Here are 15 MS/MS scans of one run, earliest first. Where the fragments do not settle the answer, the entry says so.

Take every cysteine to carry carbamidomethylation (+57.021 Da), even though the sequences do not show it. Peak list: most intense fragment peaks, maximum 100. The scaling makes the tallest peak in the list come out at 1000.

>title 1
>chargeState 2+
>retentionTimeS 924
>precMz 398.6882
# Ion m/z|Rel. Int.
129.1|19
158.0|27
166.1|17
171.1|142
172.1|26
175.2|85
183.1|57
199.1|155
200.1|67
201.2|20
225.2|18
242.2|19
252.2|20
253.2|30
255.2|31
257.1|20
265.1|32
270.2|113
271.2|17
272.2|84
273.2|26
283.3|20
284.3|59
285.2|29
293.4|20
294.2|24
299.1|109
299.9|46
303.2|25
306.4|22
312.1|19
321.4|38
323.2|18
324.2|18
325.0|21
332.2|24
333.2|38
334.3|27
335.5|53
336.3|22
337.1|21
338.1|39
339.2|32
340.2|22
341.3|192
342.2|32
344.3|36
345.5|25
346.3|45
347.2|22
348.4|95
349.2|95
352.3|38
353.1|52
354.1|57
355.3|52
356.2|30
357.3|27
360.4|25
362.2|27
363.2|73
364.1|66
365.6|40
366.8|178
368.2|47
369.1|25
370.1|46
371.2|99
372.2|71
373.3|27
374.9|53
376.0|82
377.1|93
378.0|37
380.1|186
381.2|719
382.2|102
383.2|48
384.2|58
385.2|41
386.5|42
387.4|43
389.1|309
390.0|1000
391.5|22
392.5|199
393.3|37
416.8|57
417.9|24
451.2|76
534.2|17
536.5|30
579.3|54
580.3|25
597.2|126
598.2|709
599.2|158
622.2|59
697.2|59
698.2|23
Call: VVM[Oxidation]CSGK, likely
Interpreted peaks: 451.2: y4; 598.2: y5 +M[Oxidation]; 697.2: y6 +V; 199.1: b2 +VV; 346.3: b3 +M[Oxidation]; 171.1: a2; 390.0: parent-H2O^2+; 599.2: y5 isotope; 698.2: y6 isotope

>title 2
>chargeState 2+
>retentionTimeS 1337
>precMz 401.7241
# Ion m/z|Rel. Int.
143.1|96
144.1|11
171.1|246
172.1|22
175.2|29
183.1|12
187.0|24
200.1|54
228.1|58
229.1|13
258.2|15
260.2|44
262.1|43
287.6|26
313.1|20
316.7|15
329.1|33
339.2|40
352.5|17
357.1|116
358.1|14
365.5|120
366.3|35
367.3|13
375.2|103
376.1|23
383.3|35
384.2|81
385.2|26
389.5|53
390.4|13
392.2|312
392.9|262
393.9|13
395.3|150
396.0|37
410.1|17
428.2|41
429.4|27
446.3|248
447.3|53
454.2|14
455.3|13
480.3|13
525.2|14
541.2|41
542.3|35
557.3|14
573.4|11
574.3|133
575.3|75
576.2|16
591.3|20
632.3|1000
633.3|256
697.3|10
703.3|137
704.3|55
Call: VAGEALSR, very likely
Share of listed intensity explained: 66%
Order not shown by the fragments: none
Interpreted peaks: 175.2: y1 +R; 262.1: y2 +S; 375.2: y3 +L; 446.3: y4 +A; 632.3: y6 +GE; 703.3: y7 +A; 171.1: b2 +VA; 228.1: b3 +G; 357.1: b4 +E; 541.2: b6 +AL; 339.2: b4-H2O; 143.1: a2; 200.1: a3; 329.1: a4; 392.2: parent-H2O^2+; 376.1: y3 isotope; 447.3: y4 isotope; 633.3: y6 isotope; 704.3: y7 isotope

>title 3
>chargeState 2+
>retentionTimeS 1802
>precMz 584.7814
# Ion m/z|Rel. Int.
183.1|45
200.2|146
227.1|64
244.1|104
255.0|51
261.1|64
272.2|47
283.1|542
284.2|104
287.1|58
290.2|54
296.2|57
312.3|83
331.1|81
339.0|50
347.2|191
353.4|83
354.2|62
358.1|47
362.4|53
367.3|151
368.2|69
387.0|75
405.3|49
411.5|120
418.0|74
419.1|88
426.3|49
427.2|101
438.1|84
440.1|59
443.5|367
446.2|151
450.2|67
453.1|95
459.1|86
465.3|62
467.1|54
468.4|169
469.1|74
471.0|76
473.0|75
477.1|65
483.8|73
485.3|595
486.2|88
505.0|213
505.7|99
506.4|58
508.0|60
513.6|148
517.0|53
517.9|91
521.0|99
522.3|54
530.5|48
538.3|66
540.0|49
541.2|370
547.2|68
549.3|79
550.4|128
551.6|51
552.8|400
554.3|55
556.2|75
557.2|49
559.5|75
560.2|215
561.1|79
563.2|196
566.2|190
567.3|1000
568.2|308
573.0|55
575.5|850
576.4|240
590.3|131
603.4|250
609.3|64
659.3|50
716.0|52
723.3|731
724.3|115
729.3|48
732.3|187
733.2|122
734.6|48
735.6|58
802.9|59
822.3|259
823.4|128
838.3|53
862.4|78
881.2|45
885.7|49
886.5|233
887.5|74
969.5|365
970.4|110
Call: AQFVYTM[Oxidation]HR, near certain
Share of listed intensity explained: 30%
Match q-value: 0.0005
Order not shown by the fragments: A1-Q2, H8-R9
Interpreted peaks: 312.3: y2 +HR; 459.1: y3 +M[Oxidation]; 560.2: y4 +T; 723.3: y5 +Y; 822.3: y6 +V; 969.5: y7 +F; 485.3: y7^2+; 200.2: b2 +AQ; 347.2: b3 +F; 446.2: b4 +V; 609.3: b5 +Y; 183.1: b2-NH3; 575.5: parent-H2O^2+; 561.1: y4 isotope; 724.3: y5 isotope; 823.4: y6 isotope; 970.4: y7 isotope

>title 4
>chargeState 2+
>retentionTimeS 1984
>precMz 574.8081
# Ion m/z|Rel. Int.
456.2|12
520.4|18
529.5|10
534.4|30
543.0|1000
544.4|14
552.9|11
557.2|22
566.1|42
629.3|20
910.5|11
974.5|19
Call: RETLEM[Oxidation]VVR, very likely
Share of listed intensity explained: 5%
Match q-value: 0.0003
Order not shown by the fragments: R1-E5, M6-R9
Interpreted peaks: 629.3: b5; 566.1: parent-H2O^2+

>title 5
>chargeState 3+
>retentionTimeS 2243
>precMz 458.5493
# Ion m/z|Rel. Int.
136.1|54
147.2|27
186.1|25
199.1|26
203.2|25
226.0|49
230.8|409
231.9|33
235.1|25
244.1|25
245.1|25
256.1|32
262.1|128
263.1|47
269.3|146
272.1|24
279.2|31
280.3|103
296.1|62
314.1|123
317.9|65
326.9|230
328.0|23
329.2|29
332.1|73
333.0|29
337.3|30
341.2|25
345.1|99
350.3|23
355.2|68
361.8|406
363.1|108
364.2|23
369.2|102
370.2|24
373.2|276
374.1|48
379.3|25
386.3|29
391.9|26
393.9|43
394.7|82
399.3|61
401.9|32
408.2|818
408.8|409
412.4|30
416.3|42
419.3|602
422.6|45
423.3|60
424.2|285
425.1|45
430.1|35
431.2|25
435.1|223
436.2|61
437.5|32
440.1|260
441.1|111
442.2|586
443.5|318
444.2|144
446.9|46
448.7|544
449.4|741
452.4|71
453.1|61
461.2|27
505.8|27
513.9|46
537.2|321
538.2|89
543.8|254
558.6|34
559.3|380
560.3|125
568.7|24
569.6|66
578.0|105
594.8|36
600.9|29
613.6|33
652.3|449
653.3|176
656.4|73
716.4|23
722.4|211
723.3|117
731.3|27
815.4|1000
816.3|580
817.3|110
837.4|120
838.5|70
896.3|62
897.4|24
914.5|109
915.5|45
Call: HNDGLDYVPTDK, near certain
Share of listed intensity explained: 61%
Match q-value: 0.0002
Order not shown by the fragments: H1-G4
Interpreted peaks: 147.2: y1 +K; 262.1: y2 +D; 363.1: y3 +T; 230.8: y4^2+ +P; 559.3: y5 +V; 280.3: y5^2+; 722.4: y6 +Y; 361.8: y6^2+; 837.4: y7 +D; 419.3: y7^2+; 424.2: b4; 537.2: b5 +L; 269.3: b5^2+; 652.3: b6 +D; 326.9: b6^2+; 815.4: b7 +Y; 408.2: b7^2+; 914.5: b8 +V; 244.1: y2-H2O; 345.1: y3-H2O; 442.2: y4-H2O; 235.1: b2-NH3; 448.7: b8-H2O^2+; 136.1: imm. Y; 364.2: y3 isotope; 425.1: b4 isotope; 538.2: b5 isotope; 560.3: y5 isotope; 653.3: b6 isotope; 723.3: y6 isotope; 816.3: b7 isotope; 838.5: y7 isotope; 915.5: b8 isotope

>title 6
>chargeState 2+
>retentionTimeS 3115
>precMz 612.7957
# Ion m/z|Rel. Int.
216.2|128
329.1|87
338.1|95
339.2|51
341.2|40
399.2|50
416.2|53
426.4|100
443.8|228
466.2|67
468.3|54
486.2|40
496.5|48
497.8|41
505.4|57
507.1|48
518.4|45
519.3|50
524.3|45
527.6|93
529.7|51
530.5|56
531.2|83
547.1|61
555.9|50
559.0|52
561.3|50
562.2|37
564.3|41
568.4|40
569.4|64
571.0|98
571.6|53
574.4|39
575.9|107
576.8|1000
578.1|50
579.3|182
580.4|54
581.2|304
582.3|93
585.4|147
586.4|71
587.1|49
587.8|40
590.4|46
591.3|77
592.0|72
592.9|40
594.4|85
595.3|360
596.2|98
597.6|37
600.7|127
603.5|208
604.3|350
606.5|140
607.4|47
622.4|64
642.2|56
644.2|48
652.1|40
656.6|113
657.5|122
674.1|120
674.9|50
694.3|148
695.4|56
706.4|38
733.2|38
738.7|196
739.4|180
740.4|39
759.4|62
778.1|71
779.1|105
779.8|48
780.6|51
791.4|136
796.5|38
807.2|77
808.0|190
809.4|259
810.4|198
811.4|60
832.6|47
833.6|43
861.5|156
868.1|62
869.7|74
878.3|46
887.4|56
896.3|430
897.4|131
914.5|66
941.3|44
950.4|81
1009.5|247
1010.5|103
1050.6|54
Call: TNLSDLDQYR, near certain
Share of listed intensity explained: 26%
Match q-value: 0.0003
Order not shown by the fragments: T1-N2
Interpreted peaks: 338.1: y2 +YR; 466.2: y3 +Q; 581.2: y4 +D; 694.3: y5 +L; 809.4: y6 +D; 896.3: y7 +S; 1009.5: y8 +L; 216.2: b2 +TN; 329.1: b3 +L; 416.2: b4 +S; 531.2: b5 +D; 644.2: b6 +L; 759.4: b7 +D; 887.4: b8 +Q; 1050.6: b9 +Y; 791.4: y6-H2O; 399.2: b4-NH3; 582.3: y4 isotope; 695.4: y5 isotope; 897.4: y7 isotope; 1010.5: y8 isotope

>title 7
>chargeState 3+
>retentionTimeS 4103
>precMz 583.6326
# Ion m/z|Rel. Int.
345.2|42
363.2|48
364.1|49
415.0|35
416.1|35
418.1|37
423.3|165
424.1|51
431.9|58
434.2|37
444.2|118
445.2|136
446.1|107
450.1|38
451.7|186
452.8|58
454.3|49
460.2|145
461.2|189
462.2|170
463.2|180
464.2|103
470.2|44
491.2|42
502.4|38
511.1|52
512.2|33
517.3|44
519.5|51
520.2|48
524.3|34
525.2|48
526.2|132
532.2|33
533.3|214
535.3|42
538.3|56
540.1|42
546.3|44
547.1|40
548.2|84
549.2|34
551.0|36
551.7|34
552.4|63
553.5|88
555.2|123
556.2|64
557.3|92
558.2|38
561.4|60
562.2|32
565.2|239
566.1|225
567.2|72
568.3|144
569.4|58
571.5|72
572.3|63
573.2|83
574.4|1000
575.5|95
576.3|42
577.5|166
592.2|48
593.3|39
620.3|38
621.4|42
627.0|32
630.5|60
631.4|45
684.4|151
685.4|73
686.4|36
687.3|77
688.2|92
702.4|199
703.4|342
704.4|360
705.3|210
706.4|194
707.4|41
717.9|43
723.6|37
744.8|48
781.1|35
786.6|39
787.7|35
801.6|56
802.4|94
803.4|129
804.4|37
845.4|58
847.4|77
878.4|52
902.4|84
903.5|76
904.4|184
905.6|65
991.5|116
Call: FPQIVVYGPQETQDK, very likely
Share of listed intensity explained: 19%
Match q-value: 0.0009
Order not shown by the fragments: F1-V6, P9-Q10, T12-K15
Interpreted peaks: 491.2: y4; 620.3: y5 +E; 845.4: y7 +PQ; 423.3: y7^2+; 902.4: y8 +G; 451.7: y8^2+; 533.3: y9^2+ +Y; 684.4: b6; 847.4: b7 +Y; 904.4: b8 +G; 565.2: b10^2+ +PQ; 568.3: b5-NH3; 569.4: b5-NH3 isotope; 685.4: b6 isotope; 905.6: b8 isotope

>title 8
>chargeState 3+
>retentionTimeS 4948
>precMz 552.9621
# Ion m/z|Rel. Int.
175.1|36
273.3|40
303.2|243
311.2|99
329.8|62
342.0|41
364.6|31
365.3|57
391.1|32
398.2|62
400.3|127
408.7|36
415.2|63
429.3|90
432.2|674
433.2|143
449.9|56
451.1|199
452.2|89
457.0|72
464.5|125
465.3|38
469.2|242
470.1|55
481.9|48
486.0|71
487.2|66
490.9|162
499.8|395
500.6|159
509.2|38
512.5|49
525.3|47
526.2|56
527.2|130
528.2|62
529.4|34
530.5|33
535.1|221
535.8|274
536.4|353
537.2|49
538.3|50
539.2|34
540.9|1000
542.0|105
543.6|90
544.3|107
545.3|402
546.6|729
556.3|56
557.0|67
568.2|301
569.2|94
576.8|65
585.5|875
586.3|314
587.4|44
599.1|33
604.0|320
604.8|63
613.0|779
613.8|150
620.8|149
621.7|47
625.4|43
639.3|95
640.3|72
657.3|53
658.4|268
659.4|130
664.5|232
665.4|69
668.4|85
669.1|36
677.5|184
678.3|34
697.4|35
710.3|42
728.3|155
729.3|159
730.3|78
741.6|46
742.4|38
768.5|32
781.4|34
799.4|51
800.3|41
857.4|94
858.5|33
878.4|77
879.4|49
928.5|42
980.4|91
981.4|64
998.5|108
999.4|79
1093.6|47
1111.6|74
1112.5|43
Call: EAQSAVAAAQALLEQR with an M+1 precursor, very likely / HGDFTIKEAQLLER, long shot
The fragments do not clearly separate these candidates.
Share of listed intensity explained: 61%
Order not shown by the fragments: E1-Q3
Interpreted peaks (best match): 175.1: y1 +R; 303.2: y2 +Q; 432.2: y3 +E; 545.3: y4 +L; 658.4: y5 +L; 729.3: y6 +A; 857.4: y7 +Q; 429.3: y7^2+; 928.5: y8 +A; 535.8: y10^2+ +AA; 585.5: y11^2+ +V; 620.8: y12^2+ +A; 664.5: y13^2+ +S; 657.3: b7; 799.4: b9 +AA; 400.3: b9^2+; 464.5: b10^2+ +Q; 998.5: b11 +A; 499.8: b11^2+; 1111.6: b12 +L; 556.3: b12^2+; 613.0: b13^2+ +L; 677.5: b14^2+ +E; 415.2: y3-NH3; 311.2: b3-H2O; 469.2: b5-H2O; 568.2: b6-H2O; 639.3: b7-H2O; 781.4: b9-H2O; 490.9: b11-H2O^2+; 604.0: b13-H2O^2+; 668.4: b14-H2O^2+; 728.3: b8 or y14^2+; 546.6: parent-H2O^3+; 433.2: y3 isotope; 659.4: y5 isotope; 730.3: y6 isotope; 858.5: y7 isotope; 999.4: b11 isotope; 1112.5: b12 isotope

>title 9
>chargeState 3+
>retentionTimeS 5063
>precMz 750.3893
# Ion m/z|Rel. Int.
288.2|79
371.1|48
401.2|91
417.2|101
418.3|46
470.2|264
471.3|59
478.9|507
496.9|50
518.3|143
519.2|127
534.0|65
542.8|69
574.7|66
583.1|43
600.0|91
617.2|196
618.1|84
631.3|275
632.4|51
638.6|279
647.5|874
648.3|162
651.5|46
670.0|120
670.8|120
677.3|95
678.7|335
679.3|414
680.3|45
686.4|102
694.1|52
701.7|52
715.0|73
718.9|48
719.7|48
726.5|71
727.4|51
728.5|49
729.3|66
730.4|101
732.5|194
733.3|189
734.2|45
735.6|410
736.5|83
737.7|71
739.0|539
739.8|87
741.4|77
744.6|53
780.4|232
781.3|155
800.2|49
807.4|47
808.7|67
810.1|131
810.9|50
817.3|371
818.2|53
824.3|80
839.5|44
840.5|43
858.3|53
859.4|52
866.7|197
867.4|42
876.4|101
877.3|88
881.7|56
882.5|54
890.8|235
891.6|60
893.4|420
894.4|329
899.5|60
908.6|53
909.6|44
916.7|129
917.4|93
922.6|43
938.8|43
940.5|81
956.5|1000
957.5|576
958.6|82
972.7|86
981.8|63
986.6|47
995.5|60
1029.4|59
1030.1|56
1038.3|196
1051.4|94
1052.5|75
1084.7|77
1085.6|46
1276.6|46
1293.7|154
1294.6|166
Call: NQQVFYIGTNQPEVLTEIR, near certain
Share of listed intensity explained: 58%
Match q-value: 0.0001
Order not shown by the fragments: N1-Q3, G8-T9, P12-E13
Interpreted peaks: 288.2: y2 +IR; 417.2: y3 +E; 518.3: y4 +T; 631.3: y5 +L; 730.4: y6 +V; 956.5: y8 +PE; 478.9: y8^2+; 1084.7: y9 +Q; 542.8: y9^2+; 600.0: y10^2+ +N; 679.3: y12^2+ +GT; 735.6: y13^2+ +I; 817.3: y14^2+ +Y; 890.8: y15^2+ +F; 371.1: b3 +NQQ; 470.2: b4 +V; 617.2: b5 +F; 780.4: b6 +Y; 893.4: b7 +I; 1051.4: b9 +GT; 1293.7: b11 +NQ; 647.5: b11^2+; 810.1: b14^2+ +PEV; 866.7: b15^2+ +L; 917.4: b16^2+ +T; 1038.3: b18^2+ +EI; 670.0: y12-H2O^2+; 876.4: b7-NH3; 1276.6: b11-NH3; 972.7: b17-H2O^2+; 471.3: b4 isotope; 618.1: b5 isotope; 632.4: y5 isotope; 957.5: y8 isotope; 1052.5: b9 isotope; 1085.6: y9 isotope

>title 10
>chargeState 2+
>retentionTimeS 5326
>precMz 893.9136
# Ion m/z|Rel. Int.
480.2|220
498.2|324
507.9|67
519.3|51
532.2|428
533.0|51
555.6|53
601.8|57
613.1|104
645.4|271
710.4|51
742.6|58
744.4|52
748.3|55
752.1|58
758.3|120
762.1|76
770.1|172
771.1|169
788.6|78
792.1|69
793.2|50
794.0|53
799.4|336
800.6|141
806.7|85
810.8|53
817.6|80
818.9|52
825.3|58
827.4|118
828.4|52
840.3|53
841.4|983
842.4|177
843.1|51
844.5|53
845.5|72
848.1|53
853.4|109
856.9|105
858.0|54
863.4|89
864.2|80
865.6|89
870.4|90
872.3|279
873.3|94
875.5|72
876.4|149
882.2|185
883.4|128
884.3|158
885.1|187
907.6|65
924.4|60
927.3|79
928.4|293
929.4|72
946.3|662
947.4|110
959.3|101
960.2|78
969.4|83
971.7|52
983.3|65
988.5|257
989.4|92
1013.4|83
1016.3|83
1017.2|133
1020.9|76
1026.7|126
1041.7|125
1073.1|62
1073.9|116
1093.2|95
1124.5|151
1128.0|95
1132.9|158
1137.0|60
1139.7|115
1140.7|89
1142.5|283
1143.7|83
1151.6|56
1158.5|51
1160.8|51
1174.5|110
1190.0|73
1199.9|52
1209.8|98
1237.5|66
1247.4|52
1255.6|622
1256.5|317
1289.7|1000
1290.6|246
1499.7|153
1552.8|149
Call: GETPIDWM[Oxidation]PVLPAESE, near certain
Share of listed intensity explained: 54%
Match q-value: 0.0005
Order not shown by the fragments: G1-T3, P4-I5, P12-E14, S15-E16
Interpreted peaks: 532.2: y5; 645.4: y6 +L; 744.4: y7 +V; 841.4: y8 +P; 988.5: y9 +M[Oxidation]; 1174.5: y10 +W; 1289.7: y11 +D; 1499.7: y13 +PI; 498.2: b5; 799.4: b7 +DW; 946.3: b8 +M[Oxidation]; 1142.5: b10 +PV; 1255.6: b11 +L; 1552.8: b14 +PAE; 480.2: b5-H2O; 928.4: b8-H2O; 1124.5: b10-H2O; 1237.5: b11-H2O; 885.1: parent-H2O^2+; 842.4: y8 isotope; 929.4: b8-H2O isotope; 947.4: b8 isotope; 989.4: y9 isotope; 1256.5: b11 isotope; 1290.6: y11 isotope

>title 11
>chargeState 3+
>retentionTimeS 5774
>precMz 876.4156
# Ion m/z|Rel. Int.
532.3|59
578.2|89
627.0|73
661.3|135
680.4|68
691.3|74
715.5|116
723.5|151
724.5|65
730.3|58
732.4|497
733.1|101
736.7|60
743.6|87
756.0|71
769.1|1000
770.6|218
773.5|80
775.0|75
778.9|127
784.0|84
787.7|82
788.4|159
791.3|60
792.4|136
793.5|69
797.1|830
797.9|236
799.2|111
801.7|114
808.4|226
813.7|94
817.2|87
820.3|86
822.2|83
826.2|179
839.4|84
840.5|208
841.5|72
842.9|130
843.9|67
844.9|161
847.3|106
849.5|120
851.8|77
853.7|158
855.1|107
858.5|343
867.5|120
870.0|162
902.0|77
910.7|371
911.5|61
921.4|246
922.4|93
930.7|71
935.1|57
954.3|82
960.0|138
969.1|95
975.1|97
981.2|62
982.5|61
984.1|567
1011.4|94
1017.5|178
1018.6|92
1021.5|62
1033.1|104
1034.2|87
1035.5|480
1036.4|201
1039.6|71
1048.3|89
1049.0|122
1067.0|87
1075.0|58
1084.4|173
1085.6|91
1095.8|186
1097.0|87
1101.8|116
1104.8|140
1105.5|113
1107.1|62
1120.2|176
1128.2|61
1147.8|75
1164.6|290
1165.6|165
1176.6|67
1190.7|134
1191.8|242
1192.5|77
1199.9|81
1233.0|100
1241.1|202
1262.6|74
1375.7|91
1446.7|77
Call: GM[Oxidation]DVLEFGGIEPNPAYETLM[Oxidation]NAVK, near certain
Share of listed intensity explained: 43%
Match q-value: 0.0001
Order not shown by the fragments: G1-L5, G8-I10, P12-N13, P14-A15, L19-A22
Interpreted peaks: 691.3: y6; 792.4: y7 +T; 921.4: y8 +E; 1084.4: y9 +Y; 732.4: y13^2+; 797.1: y14^2+ +E; 910.7: y17^2+ +GGI; 984.1: y18^2+ +F; 1049.0: y19^2+ +E; 532.3: b5; 661.3: b6 +E; 808.4: b7 +F; 1035.5: b10 +GGI; 1164.6: b11 +E; 1375.7: b13 +PN; 969.1: b18^2+; 1191.8: b22^2+; 1241.1: b23^2+ +V; 1446.7: y13-NH3; 1039.6: y19-H2O^2+; 1017.5: b10-H2O; 960.0: b18-H2O^2+; 578.2: y5 or y10^2+; 853.7: y15^2+ or b16^2+; 793.5: y7 isotope; 1018.6: b10-H2O isotope; 1036.4: b10 isotope; 1085.6: y9 isotope; 1165.6: b11 isotope

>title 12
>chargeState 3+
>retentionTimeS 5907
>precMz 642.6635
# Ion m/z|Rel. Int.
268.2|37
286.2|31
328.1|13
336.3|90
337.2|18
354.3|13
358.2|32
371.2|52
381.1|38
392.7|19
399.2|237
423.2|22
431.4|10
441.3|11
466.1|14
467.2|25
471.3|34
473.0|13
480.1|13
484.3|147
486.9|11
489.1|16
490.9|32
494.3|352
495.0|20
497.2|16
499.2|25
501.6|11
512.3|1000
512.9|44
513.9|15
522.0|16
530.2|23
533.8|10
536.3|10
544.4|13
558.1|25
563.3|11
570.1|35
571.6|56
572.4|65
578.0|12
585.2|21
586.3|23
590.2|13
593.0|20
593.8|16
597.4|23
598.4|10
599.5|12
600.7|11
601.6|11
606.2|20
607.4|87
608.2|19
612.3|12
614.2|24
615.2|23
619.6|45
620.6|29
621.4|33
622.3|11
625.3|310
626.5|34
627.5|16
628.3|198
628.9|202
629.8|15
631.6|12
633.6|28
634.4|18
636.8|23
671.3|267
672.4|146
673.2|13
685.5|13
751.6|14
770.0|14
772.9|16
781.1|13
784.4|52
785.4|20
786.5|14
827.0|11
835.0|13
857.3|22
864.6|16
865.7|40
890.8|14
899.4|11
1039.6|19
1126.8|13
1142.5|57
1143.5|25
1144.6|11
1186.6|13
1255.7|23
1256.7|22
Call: VVGDQWVDGWLPENALK, very likely
Share of listed intensity explained: 17%
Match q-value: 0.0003
Order not shown by the fragments: V1-D4, V7-L11, P12-K17
Interpreted peaks: 671.3: y6; 336.3: y6^2+; 621.4: y11^2+; 371.2: b4; 499.2: b5 +Q; 1255.7: b11; 628.3: b11^2+; 672.4: y6 isotope; 1256.7: b11 isotope

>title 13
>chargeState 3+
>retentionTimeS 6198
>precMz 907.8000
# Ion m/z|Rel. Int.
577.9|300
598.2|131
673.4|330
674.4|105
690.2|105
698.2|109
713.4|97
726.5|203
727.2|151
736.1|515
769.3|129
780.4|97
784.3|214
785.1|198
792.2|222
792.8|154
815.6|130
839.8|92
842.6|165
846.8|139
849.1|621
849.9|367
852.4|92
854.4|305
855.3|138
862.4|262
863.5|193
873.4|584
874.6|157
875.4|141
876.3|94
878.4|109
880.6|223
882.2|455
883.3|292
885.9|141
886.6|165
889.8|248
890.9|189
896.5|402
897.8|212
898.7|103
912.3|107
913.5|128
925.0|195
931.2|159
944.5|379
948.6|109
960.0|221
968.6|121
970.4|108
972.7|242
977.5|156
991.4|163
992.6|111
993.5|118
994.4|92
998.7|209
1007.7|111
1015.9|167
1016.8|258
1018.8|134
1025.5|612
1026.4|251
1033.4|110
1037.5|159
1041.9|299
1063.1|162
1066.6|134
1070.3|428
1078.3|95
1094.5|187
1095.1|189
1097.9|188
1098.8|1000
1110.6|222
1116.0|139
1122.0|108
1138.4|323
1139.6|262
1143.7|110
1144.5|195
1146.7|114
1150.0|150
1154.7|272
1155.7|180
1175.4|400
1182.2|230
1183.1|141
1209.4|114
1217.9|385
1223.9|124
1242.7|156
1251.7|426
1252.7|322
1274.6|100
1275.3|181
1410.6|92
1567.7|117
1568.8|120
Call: AWDPQQGEILLNDSPIASLNEAALR, near certain
Share of listed intensity explained: 38%
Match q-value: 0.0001
Order not shown by the fragments: A1-D3, P4-Q5, G7-E8, N12-S14, P15-I16, N20-E21, L24-R25
Interpreted peaks: 673.4: y6; 873.4: y8 +SL; 944.5: y9 +A; 1154.7: y11 +PI; 577.9: y11^2+; 736.1: y14^2+ +NDS; 849.1: y16^2+ +LL; 998.7: y19^2+ +GEI; 1175.4: y22^2+ +PQQ; 598.2: b5; 912.3: b8 +QGE; 1025.5: b9 +I; 1138.4: b10 +L; 1251.7: b11 +L; 1567.7: b14 +NDS; 925.0: b17^2+ +PIA; 968.6: b18^2+ +S; 1146.7: b21^2+ +LNE; 1182.2: b22^2+ +A; 1217.9: b23^2+ +A; 1110.6: a10; 674.4: y6 isotope; 874.6: y8 isotope; 1026.4: b9 isotope; 1139.6: b10 isotope; 1155.7: y11 isotope; 1252.7: b11 isotope; 1568.8: b14 isotope

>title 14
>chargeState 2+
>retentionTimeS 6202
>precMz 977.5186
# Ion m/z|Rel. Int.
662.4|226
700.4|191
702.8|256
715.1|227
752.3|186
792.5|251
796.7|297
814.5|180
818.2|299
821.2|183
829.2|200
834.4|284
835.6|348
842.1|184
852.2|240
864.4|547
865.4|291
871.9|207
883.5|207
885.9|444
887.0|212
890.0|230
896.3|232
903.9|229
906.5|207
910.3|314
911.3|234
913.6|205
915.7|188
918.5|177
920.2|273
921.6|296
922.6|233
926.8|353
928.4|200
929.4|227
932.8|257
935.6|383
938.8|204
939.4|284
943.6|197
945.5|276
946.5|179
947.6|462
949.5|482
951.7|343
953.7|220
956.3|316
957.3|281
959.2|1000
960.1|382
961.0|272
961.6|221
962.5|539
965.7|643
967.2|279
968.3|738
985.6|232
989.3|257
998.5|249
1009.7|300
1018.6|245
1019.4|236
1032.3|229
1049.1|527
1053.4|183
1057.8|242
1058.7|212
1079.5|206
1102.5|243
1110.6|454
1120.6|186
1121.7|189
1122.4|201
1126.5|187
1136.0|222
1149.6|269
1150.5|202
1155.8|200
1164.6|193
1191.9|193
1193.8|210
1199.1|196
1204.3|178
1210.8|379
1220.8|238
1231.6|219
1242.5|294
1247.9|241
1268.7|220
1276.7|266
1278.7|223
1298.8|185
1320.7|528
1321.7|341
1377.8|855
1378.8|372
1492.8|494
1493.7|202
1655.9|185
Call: VQAYDGPIYIADAALFVK, near certain
Share of listed intensity explained: 18%
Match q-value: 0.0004
Order not shown by the fragments: V1-A3, P7-I8, A11-K18
Interpreted peaks: 834.4: y8; 947.6: y9 +I; 1110.6: y10 +Y; 1320.7: y12 +PI; 1377.8: y13 +G; 1492.8: y14 +D; 1655.9: y15 +Y; 1120.6: b10; 968.3: parent-H2O^2+; 1321.7: y12 isotope; 1378.8: y13 isotope; 1493.7: y14 isotope

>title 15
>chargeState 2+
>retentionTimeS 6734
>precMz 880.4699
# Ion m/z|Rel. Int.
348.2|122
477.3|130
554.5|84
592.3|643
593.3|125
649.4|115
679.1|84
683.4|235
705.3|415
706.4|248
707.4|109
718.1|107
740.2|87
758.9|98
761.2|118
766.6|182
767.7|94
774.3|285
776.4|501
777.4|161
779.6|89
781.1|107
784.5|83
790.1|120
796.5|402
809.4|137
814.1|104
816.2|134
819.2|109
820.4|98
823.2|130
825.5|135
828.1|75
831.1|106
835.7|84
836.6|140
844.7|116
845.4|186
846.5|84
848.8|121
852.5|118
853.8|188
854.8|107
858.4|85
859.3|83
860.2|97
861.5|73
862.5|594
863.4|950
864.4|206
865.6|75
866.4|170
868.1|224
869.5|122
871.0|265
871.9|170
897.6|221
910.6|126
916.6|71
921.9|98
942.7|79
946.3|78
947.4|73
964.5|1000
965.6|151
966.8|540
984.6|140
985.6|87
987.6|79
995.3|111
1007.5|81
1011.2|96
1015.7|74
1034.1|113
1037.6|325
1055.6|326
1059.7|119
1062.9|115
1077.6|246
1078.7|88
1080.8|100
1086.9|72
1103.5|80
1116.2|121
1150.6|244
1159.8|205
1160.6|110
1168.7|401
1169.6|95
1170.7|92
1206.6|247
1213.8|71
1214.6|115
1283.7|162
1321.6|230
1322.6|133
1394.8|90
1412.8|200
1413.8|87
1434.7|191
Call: VLLLDEITSALDESNK, near certain
Share of listed intensity explained: 51%
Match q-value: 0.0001
Order not shown by the fragments: S14-K16
Interpreted peaks: 348.2: y3 +SNK; 477.3: y4 +E; 592.3: y5 +D; 705.3: y6 +L; 776.4: y7 +A; 863.4: y8 +S; 964.5: y9 +T; 1077.6: y10 +I; 1206.6: y11 +E; 1321.6: y12 +D; 1434.7: y13 +L; 718.1: y13^2+; 831.1: y15^2+ +LL; 554.5: b5; 683.4: b6 +E; 796.5: b7 +I; 897.6: b8 +T; 984.6: b9 +S; 1055.6: b10 +A; 1168.7: b11 +L; 1283.7: b12 +D; 1412.8: b13 +E; 1037.6: b10-H2O; 1394.8: b13-H2O; 593.3: y5 isotope; 706.4: y6 isotope; 777.4: y7 isotope; 864.4: y8 isotope; 965.6: y9 isotope; 985.6: b9 isotope; 1078.7: y10 isotope; 1169.6: b11 isotope; 1322.6: y12 isotope; 1413.8: b13 isotope

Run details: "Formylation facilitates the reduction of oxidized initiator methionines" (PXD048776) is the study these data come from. The biological source of the sample is Escherichia coli. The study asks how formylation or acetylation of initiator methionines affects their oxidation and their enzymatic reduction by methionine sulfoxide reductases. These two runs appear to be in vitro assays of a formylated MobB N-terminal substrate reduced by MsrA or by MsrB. Recorded for this sample: method: C18 nanoLC, Orbitrap Fusion Lumos, positive mode, DDA CID. Protease: trypsin. Fragmentation type: CID. Fragment masses are of low resolution, good to about 0.5 m/z.